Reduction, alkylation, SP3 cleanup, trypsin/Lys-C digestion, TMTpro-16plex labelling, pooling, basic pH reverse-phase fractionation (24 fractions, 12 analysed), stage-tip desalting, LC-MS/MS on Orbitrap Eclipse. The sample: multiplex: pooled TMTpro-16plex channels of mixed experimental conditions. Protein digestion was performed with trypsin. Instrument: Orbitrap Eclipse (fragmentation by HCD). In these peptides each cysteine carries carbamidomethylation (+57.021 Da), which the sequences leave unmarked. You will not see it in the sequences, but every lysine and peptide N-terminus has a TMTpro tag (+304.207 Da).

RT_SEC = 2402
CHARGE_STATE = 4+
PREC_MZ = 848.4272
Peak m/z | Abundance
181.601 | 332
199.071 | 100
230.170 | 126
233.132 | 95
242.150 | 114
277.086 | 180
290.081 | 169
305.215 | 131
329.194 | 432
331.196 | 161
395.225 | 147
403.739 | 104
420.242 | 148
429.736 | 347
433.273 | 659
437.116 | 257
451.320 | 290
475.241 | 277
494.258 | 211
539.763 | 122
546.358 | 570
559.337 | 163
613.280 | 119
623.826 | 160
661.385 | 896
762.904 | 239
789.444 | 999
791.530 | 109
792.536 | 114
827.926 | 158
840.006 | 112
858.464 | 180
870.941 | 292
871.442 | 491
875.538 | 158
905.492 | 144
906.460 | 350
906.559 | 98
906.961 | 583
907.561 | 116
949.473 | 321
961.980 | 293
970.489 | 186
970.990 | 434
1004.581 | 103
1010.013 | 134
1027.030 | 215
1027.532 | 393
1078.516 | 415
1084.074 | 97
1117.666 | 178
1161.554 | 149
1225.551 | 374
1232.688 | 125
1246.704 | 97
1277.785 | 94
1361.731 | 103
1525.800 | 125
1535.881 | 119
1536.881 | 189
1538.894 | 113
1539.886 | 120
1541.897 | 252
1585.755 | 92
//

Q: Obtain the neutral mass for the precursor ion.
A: M = (m/z − 1.00728) × 4 = 3389.680 Da.

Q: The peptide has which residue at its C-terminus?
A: Residue: arginine (R).

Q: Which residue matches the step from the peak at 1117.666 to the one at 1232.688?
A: The residue matching the gap of 115.022 is aspartate (D), residue mass 115.027.

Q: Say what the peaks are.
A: {"329.19": "y3 +PGR", "875.54": "y5 +NK", "1004.58": "y6 +E", "1117.67": "y7 +L", "559.34": "y7++", "1232.69": "y8 +D", "1361.73": "y9 +E", "762.90": "y10++ +Y", "870.94": "y12++ +SE", "906.46": "y13++ +A", "970.49": "y14++ +Q", "1027.03": "y15++ +L", "433.27": "b1 +Q", "546.36": "b2 +L", "661.39": "b3 +D", "789.44": "b4 +Q", "949.47": "b5 +C", "1078.52": "b6 +E", "1225.55": "b7 +M[+15.9949]", "961.98": "y14-NH3++", "1161.55": "b7-CH4SO", "242.15": "int. LQ", "277.09": "int. EM[+15.9949]", "290.08": "int. CE", "437.12": "int. CEM[+15.9949]", "305.22": "intact tag", "871.44": "y12++ 13C", "906.96": "y13++ 13C", "1027.53": "y15++ 13C"}

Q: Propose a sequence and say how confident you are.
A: QLDQCEM[+15.9949]ILQASEYEDLENKPGR
Estimated confidence: 0.99

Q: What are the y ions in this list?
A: y3, y5, y6, y7, y8, y9, y10, y12, y13, y14 and y15.